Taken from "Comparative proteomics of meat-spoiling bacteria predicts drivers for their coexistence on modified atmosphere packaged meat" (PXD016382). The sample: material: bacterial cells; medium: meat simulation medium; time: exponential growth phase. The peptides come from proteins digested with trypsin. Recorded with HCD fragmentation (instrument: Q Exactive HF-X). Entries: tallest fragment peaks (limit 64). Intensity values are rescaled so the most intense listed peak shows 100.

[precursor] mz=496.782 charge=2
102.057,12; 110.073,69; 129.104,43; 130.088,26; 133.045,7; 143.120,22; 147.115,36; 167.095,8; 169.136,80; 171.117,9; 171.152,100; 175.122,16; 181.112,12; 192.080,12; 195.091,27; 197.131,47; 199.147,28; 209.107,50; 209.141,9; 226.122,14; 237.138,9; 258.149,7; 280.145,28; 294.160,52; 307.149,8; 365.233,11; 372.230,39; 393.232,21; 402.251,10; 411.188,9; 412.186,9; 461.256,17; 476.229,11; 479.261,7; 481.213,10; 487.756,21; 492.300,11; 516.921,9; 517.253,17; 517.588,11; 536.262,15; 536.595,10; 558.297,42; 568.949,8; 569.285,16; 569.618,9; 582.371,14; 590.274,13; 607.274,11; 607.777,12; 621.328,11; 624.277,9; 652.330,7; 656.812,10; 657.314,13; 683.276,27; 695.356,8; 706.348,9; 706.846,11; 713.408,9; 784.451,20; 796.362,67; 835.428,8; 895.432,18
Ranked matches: {"AHAMPLPQK": "90%"}
Calculated monoisotopic mass: 991.5273 Da
Share of listed intensity explained: 30%
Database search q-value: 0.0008
Measured neutral mass: 991.549 Da
Peak labels:
* 147.115 = y1 +K
* 372.230 = y3 +PQ
* 582.371 = y5 +PL
* 713.408 = y6 +M
* 784.451 = y7 +A
* 461.256 = y8^2 +H
* 209.107 = b2 +AH
* 280.145 = b3 +A
* 411.188 = b4 +M
* 621.328 = b6 +PL
* 129.104 = y1-18
* 130.088 = y1-17
* 258.149 = y2-17
* 181.112 = a2
* 110.073 = H immonium